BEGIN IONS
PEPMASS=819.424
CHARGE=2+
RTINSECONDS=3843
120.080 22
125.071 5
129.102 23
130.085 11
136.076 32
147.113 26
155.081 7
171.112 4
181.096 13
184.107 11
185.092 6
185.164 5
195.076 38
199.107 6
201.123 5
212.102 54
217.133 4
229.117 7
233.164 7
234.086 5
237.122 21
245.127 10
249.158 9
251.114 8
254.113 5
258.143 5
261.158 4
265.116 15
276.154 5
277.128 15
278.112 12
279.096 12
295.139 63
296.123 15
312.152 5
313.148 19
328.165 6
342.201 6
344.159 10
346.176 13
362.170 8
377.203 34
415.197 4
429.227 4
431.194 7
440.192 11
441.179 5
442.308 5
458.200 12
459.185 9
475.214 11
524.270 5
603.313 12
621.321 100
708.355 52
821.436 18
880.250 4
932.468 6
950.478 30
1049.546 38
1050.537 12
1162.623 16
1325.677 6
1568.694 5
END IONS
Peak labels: 147.113 -> y1 | 276.154 -> y2 | 377.203 -> y3 | 524.270 -> y4 | 621.321 -> y5 | 708.355 -> y6 | 821.436 -> y7 | 950.478 -> y8 | 1049.546 -> y9 | 1162.623 -> y10 | 1325.677 -> y11 | 212.102 -> b2 | 313.148 -> b3 | 129.102 -> y1-H2O | 130.085 -> y1-NH3 | 258.143 -> y2-H2O | 603.313 -> y5-H2O | 932.468 -> y8-H2O | 195.076 -> b2-NH3 | 295.139 -> b3-H2O | 296.123 -> b3-NH3 | 458.200 -> b4-H2O | 459.185 -> b4-NH3 | 184.107 -> a2 | 171.112 -> internal-PT-CO | 181.096 -> internal-PT-H2O | 185.092 -> internal-SP | 199.107 -> internal-PT | 201.123 -> internal-IS | 217.133 -> internal-PF-CO | 229.117 -> internal-VE | 237.122 -> internal-TY-CO | 245.127 -> internal-PF | 265.116 -> internal-TY | 328.165 -> internal-PFT-H2O | 342.201 -> internal-IVE | 344.159 -> internal-PTY-H2O | 346.176 -> internal-PFT | 362.170 -> internal-PTY | 475.214 -> internal-PFTE | 120.080 -> Imm-F | 136.076 -> Imm-Y
Shortlist:
  NPTYIVEISPFTEK [99%]
Explained intensity: 84%
Bonds covered: 12 of 13
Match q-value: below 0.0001
Protein: Uncharacterized protein (HMPREF9195_00840, A0AA87NSV0)
Order taken from the database: N1-P2

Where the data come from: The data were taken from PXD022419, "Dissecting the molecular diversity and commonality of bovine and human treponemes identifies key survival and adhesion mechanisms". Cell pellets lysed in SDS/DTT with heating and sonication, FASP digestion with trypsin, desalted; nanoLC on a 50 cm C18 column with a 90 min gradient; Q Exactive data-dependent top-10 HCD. Conditions of this sample: material: cell pellet. Peptides were produced with trypsin as the protease. Analysis was carried out on Q Exactive.